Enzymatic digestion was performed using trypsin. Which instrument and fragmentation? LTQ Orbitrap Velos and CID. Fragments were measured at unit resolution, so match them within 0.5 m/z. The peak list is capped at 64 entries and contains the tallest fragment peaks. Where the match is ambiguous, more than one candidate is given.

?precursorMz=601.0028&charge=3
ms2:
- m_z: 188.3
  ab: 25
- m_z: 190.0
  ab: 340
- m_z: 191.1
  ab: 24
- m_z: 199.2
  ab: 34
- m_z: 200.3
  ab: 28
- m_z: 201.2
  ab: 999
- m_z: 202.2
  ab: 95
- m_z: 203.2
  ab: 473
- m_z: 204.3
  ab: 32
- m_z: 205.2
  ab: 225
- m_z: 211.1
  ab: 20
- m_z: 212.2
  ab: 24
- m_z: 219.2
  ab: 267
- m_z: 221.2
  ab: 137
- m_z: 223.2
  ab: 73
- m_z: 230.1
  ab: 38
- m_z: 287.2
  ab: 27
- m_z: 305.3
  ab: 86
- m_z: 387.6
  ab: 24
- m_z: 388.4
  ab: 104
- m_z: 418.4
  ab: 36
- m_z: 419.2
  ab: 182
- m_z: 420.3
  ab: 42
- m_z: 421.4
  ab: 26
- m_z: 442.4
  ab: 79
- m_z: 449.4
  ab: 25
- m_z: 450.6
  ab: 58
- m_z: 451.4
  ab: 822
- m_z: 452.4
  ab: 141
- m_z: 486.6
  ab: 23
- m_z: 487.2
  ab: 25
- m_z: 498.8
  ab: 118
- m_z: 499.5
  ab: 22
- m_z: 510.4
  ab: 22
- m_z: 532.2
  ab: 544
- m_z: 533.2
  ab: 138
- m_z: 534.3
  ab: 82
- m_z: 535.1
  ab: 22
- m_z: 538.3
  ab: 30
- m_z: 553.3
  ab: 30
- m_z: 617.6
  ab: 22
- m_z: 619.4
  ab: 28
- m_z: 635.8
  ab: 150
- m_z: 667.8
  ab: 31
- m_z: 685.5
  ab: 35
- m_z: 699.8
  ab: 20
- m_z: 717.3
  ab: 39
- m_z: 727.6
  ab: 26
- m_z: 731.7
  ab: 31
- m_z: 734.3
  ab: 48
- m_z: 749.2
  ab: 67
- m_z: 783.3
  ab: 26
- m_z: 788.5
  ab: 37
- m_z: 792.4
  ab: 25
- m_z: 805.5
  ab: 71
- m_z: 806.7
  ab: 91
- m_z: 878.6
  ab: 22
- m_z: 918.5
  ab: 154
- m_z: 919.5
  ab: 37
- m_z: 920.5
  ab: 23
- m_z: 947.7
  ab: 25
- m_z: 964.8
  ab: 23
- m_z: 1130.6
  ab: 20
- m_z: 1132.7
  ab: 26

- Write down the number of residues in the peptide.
  Residue count: 10.

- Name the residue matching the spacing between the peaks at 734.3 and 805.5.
  The step is 71.2; alanine (A) has residue mass 71.0 and matches it.

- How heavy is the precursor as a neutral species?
  Neutral mass: 1799.987 Da; formula: (m/z − 1.00728) × 3.

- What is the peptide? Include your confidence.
  * [Acetyl]-M[Oxidation]DNLSDALK[iTRAQ8plex]K[iTRAQ8plex] [99%]

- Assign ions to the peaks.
  y1 451.4
y3 2+ 498.8
y6 2+ 635.8
y8 2+ 749.2
y9 2+ 806.7
b1 190.0
b2 305.3
b3 419.2
b4 532.2
b5 619.4
b6 734.3
b7 805.5
b8 918.5
b2-H2O 287.2
b3 isotope 420.3
y1 isotope 452.4
b4 isotope 533.2
b8 isotope 919.5

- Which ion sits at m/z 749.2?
  At m/z 749.2 the ion is y8 2+, which denotes the last 8 residues (NLSDALKK), charge 2+.

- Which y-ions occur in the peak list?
  y1, y3, y6, y8 and y9.

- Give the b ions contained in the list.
  b1, b2, b3, b4, b5, b6, b7 and b8.